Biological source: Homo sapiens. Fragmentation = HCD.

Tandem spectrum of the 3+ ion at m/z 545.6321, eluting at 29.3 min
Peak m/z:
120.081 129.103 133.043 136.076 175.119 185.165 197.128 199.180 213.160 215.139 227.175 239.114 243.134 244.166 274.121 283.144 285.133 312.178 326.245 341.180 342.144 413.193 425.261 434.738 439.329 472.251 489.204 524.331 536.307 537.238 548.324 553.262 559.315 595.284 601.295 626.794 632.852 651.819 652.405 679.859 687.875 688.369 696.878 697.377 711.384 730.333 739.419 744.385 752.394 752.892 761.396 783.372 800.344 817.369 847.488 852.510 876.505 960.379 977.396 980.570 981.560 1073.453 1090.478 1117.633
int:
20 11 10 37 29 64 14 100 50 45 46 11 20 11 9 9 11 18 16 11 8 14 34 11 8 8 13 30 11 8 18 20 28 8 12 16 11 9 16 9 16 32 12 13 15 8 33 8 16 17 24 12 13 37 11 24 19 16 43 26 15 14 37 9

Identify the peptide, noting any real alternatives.
LEQFHQLSQVLHR (firm, 99%)

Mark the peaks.
immonium F	120.081
y_1+	175.119
a_2+	215.139
b_2+	243.134
y_2+	312.178
internal-QFH	413.193
y_3+	425.261
y_4+	524.331
y_9++	559.315
y_10++	632.852
y_11-H2O++	687.875
y_11-NH3++	688.369
y_11++	696.878
y_11++ isotope	697.377
y_6+	739.419
y_12-H2O++	752.394
y_12-NH3++	752.892
y_12++	761.396
b_6+	783.372
y_7+	852.510
y_8+	980.570
y_9+	1117.633

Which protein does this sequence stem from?
Anaphase-promoting complex subunit 2 (ANAPC2, Q9UJX6), residues 237 to 249.

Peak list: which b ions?
b2 and b6.

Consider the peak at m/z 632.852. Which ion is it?
The annotation at m/z 632.852 is y_10++, which stands for the last 10 residues (FHQLSQVLHR), charge 2+.

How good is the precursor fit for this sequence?
The computed m/z is 545.6302; the error is therefore +3.4 ppm.